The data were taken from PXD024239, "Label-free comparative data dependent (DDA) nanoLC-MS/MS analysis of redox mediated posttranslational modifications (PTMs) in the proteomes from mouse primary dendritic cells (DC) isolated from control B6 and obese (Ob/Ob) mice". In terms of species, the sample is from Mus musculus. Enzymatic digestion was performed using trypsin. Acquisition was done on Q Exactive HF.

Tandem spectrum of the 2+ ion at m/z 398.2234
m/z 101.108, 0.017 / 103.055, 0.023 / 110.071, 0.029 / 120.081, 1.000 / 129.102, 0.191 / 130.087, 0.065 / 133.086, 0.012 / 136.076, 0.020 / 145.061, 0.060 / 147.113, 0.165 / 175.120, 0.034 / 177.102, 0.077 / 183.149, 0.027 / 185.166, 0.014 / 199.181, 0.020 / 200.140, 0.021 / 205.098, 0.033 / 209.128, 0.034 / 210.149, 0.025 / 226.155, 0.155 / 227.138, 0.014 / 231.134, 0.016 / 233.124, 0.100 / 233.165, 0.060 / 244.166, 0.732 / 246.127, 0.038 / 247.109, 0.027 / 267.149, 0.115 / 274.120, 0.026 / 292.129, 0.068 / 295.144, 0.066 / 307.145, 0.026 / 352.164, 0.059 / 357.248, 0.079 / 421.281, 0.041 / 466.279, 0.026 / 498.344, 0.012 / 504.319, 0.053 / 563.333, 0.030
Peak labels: 101.108 is imm. K; 120.081 is imm. F; 129.102 is y1-H2O; 130.087 is y1-NH3; 145.061 is b2; 147.113 is y1; 177.102 is internal GF-CO; 205.098 is internal GF; 226.155 is y2-H2O; 227.138 is y2-NH3; 244.166 is y2; 267.149 is internal FF-CO; 274.120 is b3-H2O; 292.129 is b3; 295.144 is internal FF; 352.164 is internal GFF; 357.248 is y3; 504.319 is y4
Best match: SGFFIPK
Estimated confidence: near certain
Other possibilities: none in contention
Modified residues: none
Calculated monoisotopic mass: 794.4327 Da
Error: -0.5 ppm
Matched intensity: 82%
Neutral mass: 794.432 Da
Order taken from the database: S1-G2